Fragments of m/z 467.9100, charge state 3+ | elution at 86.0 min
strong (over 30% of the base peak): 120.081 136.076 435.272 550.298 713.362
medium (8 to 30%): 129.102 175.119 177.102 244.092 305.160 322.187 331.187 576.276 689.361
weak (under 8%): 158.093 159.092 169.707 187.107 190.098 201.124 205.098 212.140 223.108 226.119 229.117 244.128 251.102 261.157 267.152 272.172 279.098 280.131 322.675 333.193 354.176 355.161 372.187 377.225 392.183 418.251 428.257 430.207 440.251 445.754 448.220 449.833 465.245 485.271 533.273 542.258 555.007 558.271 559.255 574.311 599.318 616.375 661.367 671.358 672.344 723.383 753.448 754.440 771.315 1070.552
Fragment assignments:
- imm. F, 120.08
- imm. Y, 136.08
- y1-NH3, 158.09
- y1, 175.12
- a2, 177.10
- internal DI-CO, 201.12
- b2, 205.10
- internal DI, 229.12
- internal DQ, 244.09
- internal KD, 244.13
- internal YD-CO, 251.10
- internal IF, 261.16
- internal YD, 279.10
- b5-NH3++, 280.13
- y2-NH3, 305.16
- y2, 322.19
- b3, 333.19
- internal KDQ, 372.19
- internal IYD, 392.18
- b4-H2O, 430.21
- y3, 435.27
- b4, 448.22
- internal KDQI, 485.27
- y4-NH3, 533.27
- y4, 550.30
- b5-H2O, 558.27
- b5-NH3, 559.26
- b5, 576.28
- y9++, 599.32
- a6, 661.37
- b6-H2O, 671.36
- b6, 689.36
- y5, 713.36
Best match: GFKDQIYDIFR (prob. 0.99)
PTMs: none; Chemical formula: C66H96N16O18; Bond coverage: 9 of 10; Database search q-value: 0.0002; Neutral mass: 1400.708 Da; Residues the ladder does not order: G1-F2

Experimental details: Protease used: trypsin. Run on Q Exactive HF.